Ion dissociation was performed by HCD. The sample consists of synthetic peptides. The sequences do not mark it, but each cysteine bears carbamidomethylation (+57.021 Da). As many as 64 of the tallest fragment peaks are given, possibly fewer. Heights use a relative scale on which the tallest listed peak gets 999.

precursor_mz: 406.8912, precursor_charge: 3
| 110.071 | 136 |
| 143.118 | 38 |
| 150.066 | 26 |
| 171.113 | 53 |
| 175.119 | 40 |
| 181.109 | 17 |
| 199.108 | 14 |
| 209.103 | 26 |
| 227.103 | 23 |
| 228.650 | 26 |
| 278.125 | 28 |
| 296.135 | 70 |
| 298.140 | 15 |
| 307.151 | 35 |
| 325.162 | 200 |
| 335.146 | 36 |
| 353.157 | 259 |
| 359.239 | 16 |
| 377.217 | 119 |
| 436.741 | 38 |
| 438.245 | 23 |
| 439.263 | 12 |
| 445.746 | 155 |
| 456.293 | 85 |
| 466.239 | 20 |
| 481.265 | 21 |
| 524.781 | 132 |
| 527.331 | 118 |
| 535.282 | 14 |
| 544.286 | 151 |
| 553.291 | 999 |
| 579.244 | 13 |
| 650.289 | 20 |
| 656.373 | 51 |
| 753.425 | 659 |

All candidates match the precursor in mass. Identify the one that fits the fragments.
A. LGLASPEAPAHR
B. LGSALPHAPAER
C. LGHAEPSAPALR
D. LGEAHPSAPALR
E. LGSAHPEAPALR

Pick E, LGSAHPEAPALR.

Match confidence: high
Peak labels: 553.29: y11^2; 753.43: y7; 353.16: int GSAH; 445.75: y8^2; 544.29: y11-H2O^2; 110.07: immonium H; 524.78: y10^2; 377.22: y7^2; 527.33: y5; 456.29: y4; 296.14: int SAH; 171.11: b2; 656.37: y6; 175.12: y1; 436.74: y8-H2O^2; 143.12: a2; 278.13: int SAH-H2O; 209.10: int AH; 228.65: y4^2; 438.25: a5; 227.10: int PE; 481.27: y9^2; 466.24: b5; 181.11: int AH-CO; 359.24: y3; 298.14: int PEA; 199.11: int PE-CO; 439.26: y4-NH3